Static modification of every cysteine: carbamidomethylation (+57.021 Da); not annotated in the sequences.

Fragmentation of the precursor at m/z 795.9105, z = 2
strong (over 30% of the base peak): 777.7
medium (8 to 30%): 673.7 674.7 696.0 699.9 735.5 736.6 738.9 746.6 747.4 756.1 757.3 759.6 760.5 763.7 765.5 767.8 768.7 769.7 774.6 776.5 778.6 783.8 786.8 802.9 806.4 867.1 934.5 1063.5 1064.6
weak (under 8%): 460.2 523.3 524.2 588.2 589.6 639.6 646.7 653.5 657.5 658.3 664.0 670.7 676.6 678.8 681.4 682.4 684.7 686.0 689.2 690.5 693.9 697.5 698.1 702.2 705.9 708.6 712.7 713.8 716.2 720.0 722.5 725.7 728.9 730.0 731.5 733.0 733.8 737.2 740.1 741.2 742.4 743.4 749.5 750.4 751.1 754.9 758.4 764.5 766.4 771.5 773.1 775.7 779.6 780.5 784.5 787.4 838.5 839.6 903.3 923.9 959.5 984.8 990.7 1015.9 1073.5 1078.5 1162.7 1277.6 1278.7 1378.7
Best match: EAIN[Deamidated]VEQAFQTIAR
Confidence: 0.98
Also possible: -
Mods: deamidation on N4
Theoretical neutral mass: 1589.8049 Da
Share of listed intensity explained: 17%
Cleavages seen: 9 of 13
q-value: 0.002
Source protein: Ras-related protein Rab-7a (RAB7A, P51149)
Protein positions: 158-171
Taxon: Homo sapiens
Order taken from the database: E1-A2, T11-R14
Peak identities: 696.0: y12²⁺, 1063.5: y9, 1064.6: y9 M+1, 786.8: precursor-H2O²⁺, 735.5: y6, 806.4: y7, 757.3: a7, 934.5: y8, 1277.6: y11, 1278.7: y11 M+1, 588.2: y5, 460.2: y4, 1162.7: y10

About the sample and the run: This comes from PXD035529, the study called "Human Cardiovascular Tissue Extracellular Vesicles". Sample details: organism: Homo sapiens; material: aortic valve tissue extracellular vesicles. Protease: trypsin. The instrument was Orbitrap Fusion Lumos, and the fragmentation method was CID. Fragment tolerance: 0.5 m/z.